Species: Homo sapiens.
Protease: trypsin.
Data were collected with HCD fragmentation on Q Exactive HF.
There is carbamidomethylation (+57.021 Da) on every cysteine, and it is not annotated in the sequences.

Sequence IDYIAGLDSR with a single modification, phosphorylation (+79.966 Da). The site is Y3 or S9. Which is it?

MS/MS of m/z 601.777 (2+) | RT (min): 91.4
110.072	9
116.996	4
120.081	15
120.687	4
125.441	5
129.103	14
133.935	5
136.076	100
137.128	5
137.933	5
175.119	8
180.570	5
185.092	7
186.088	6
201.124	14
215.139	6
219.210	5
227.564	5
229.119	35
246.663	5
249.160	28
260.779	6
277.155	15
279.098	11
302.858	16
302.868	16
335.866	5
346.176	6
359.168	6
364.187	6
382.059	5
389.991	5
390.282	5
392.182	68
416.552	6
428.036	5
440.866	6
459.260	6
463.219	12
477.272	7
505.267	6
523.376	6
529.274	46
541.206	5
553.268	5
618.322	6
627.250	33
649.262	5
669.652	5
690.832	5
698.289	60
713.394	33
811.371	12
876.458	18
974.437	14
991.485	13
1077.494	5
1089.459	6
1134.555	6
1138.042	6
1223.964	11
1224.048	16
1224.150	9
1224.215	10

ion(s): b3+ at 392.182, y5+ at 627.250 and y6+ at 698.289 | fits: S9 | does not fit: Y3. The location is S9: IDYIAGLDS[Phospho]R.

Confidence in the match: confident, 99%
Peak annotations: 136.076 -> imm(Y) | 175.119 -> y1+ | 201.124 -> a2+ | 229.119 -> b2+ | 249.160 -> int(YI-CO) | 277.155 -> int(YI) | 279.098 -> int(DY) | 359.168 -> y3-H3PO4+ | 364.187 -> a3+ | 392.182 -> b3+ | 463.219 -> int(DYIA) | 477.272 -> a4+ | 505.267 -> b4+ | 529.274 -> y5-H3PO4+ | 627.250 -> y5+ | 698.289 -> y6+ | 713.394 -> y7-H3PO4+ | 811.371 -> y7+ | 876.458 -> y8-H3PO4+ | 974.437 -> y8+ | 991.485 -> y9-H3PO4+ | 1089.459 -> y9+